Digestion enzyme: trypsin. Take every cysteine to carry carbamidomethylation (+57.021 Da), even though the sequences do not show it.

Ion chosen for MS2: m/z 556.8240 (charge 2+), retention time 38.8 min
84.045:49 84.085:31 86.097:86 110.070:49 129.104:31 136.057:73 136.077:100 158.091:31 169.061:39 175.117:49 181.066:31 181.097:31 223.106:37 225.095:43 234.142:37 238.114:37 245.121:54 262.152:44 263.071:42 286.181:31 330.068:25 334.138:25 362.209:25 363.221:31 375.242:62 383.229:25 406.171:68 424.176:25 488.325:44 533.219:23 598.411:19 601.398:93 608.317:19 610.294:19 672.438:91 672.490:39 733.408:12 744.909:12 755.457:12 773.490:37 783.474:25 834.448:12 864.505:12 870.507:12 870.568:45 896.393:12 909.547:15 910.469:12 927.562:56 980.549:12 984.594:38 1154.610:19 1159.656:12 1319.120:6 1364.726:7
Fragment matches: 84.045: imm(Q-NH3); 86.097: imm(L/I); 158.091: a2; 169.061: b2-NH3; 175.117: y1; 225.095: b3-H2O; 245.121: y2-NH3; 262.152: y2; 286.181: int(TAL); 375.242: y3; 383.229: int(PTAL); 424.176: b5-NH3; 488.325: y4; 601.398: y5; 608.317: b7-NH3; 672.438: y6; 755.457: y7-H2O; 773.490: y7; 834.448: b9-NH3; 870.568: y8; 909.547: y9-H2O; 927.562: y9; 984.594: y10
Likeliest peptide: QGGPTALILSR
Confidence: 99%
Next best: none
Modified residues: none; Theoretical neutral mass: 1111.6350 Da; Precursor mass error: -1.4 ppm; Backbone bonds with an ion: 10 of 10; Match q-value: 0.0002; Precursor neutral mass: 1111.633 Da; Residues whose order the peaks leave open: none